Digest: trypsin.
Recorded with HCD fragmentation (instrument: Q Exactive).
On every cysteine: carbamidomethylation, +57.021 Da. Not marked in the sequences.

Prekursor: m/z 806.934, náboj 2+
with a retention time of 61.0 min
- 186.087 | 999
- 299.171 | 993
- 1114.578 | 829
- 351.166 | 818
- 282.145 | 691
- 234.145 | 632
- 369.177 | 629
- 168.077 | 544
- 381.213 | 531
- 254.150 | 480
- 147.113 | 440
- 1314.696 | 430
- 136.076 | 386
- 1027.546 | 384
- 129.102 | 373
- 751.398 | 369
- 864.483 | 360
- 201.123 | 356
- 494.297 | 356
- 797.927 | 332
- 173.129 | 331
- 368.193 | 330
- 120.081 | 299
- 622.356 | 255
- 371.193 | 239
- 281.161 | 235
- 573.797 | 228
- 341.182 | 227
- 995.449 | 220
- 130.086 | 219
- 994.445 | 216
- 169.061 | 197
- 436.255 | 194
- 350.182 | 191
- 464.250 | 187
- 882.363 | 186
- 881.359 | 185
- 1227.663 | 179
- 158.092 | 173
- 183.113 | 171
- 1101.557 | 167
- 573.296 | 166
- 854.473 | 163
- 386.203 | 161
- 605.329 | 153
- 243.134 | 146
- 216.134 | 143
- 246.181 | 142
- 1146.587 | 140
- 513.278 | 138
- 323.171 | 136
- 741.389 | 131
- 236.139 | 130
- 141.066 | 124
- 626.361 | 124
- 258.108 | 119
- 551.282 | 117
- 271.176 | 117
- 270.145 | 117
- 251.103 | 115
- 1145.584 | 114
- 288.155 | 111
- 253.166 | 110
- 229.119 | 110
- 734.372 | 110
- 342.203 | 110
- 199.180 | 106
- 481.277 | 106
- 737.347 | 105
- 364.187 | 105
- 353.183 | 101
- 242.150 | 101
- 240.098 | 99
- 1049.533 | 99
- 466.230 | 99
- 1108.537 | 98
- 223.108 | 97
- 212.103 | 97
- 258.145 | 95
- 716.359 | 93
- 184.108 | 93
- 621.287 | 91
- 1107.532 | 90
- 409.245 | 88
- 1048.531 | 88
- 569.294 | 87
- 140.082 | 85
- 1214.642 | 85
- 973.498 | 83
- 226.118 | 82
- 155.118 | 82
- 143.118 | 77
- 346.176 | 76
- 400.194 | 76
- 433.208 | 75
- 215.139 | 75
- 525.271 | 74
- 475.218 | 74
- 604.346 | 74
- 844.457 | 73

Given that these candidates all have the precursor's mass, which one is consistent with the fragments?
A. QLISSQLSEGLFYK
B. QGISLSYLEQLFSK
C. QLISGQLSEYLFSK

Answer: B
b and y ions with a match: 2 for A, 14 for B and 6 for C.

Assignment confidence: 0.99
Labelled peaks: 120.08 -> imm F; 129.10 -> y1-H2O; 130.09 -> y1-NH3; 136.08 -> imm Y; 147.11 -> y1; 158.09 -> a2; 168.08 -> b2-H2O; 169.06 -> b2-NH3; 173.13 -> internal IS-CO; 183.11 -> internal IS-H2O; 186.09 -> b2; 201.12 -> internal IS; 215.14 -> internal LE-CO; 216.13 -> y2-H2O; 223.11 -> internal SY-CO; 234.15 -> y2; 240.10 -> internal EQ-H2O; 242.15 -> internal QL; 243.13 -> internal LE; 251.10 -> internal SY; 258.11 -> internal EQ; 258.15 -> internal GIS; 270.15 -> internal SLS-H2O; 271.18 -> a3; 281.16 -> b3-H2O; 282.15 -> b3-NH3; 288.16 -> internal SLS; 299.17 -> b3; 353.18 -> internal LEQ-H2O; 364.19 -> y3-NH3; 368.19 -> b4-H2O; 369.18 -> b4-NH3; 371.19 -> internal LEQ; 381.21 -> y3; 386.20 -> b4; 481.28 -> b5-H2O; 494.30 -> y4; 569.29 -> b6-NH3; 604.35 -> y5-H2O; 605.33 -> y5-NH3; 622.36 -> y5; 734.37 -> y6-NH3; 751.40 -> y6; 797.93 -> prec-H2O++; 844.46 -> b8-H2O; 864.48 -> y7; 973.50 -> b9-H2O; 1027.55 -> y8; 1101.56 -> b10-H2O; 1114.58 -> y9; 1214.64 -> b11-H2O; 1227.66 -> y10; 1314.70 -> y11
Further peaks fit a co-eluting peptide: NPPQGEEELLLDLLENRIPPGVDEAAYVK [z=4] - 212.10 -> b2; 246.18 -> y2; 409.25 -> y3; 881.36 -> b8; 994.45 -> b9; 1048.53 -> y10; 1107.53 -> b10; 1145.58 -> y11